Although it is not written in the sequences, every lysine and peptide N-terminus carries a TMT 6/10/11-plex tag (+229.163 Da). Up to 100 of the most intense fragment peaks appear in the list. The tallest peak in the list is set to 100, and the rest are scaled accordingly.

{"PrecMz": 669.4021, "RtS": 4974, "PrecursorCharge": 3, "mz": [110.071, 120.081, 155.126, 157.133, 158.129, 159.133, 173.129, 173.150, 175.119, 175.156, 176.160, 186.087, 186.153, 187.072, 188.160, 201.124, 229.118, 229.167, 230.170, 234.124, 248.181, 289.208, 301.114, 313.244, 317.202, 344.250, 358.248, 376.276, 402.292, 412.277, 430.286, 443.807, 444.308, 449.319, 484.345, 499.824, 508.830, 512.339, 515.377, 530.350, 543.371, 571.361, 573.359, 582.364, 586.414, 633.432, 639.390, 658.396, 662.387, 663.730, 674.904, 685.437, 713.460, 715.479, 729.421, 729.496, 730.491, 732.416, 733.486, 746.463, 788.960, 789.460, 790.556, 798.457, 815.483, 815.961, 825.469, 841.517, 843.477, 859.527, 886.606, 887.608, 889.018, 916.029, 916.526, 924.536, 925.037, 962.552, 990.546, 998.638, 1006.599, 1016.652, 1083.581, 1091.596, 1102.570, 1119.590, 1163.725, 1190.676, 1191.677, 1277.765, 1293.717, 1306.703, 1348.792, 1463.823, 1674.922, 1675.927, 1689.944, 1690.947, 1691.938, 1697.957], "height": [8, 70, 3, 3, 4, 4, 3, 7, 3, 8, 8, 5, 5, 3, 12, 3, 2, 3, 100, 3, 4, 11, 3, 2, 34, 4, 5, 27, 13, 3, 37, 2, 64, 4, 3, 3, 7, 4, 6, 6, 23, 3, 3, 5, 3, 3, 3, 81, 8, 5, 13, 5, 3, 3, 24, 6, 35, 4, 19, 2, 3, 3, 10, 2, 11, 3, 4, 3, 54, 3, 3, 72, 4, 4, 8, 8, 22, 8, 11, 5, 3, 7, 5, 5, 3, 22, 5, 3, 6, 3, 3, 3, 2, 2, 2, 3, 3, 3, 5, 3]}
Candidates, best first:
* SLLDANFEPGKK | 99%
Modified residues: only the fixed ones
Formula: C83[13C]12H155N18[15N]3O25
Theoretical neutral mass: 2005.1817 Da
Backbone bonds with an ion: 10 of 11
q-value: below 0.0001
From protein: Ubiquitin carboxyl-terminal hydrolase 47 (USP47, Q96K76)
Species: Homo sapiens
Stretches of unproven order: G10-K11
Annotated peaks: 376.276 [y1], 790.556 [y3], 887.608 [y4], 444.308 [y4(2+)], 1016.652 [y5], 508.830 [y5(2+)], 1163.725 [y6], 582.364 [y6(2+)], 1277.765 [y7], 639.390 [y7(2+)], 1348.792 [y8], 674.904 [y8(2+)], 1463.823 [y9], 732.416 [y9(2+)], 788.960 [y10(2+)], 317.202 [b1], 430.286 [b2], 543.371 [b3], 658.396 [b4], 843.477 [b6], 990.546 [b7], 1119.590 [b8], 815.961 [b11(2+)], 998.638 [y5-H2O], 499.824 [y5-H2O(2+)], 573.359 [y6-H2O(2+)], 412.277 [b2-H2O], 825.469 [b6-H2O], 1102.570 [b8-NH3], 289.208 [a1], 402.292 [a2], 515.377 [a3], 815.483 [a6], 962.552 [a7], 1091.596 [a8], 663.730 [p-NH3(3+)], 186.087 [int(AN)], 187.072 [int(DA)], 201.124 [int(LD-CO)], 229.118 [int(LD)], 301.114 [int(DAN)], 512.339 [int(PGK)], 120.081 [Imm-F], 230.170 [intact tag], 789.460 [y10(2+) isotope]

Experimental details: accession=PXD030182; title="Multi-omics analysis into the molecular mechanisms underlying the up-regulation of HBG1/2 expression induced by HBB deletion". The specimen is from Homo sapiens. Digestion enzyme: trypsin. Spectra were recorded on LTQ Orbitrap using HCD fragmentation.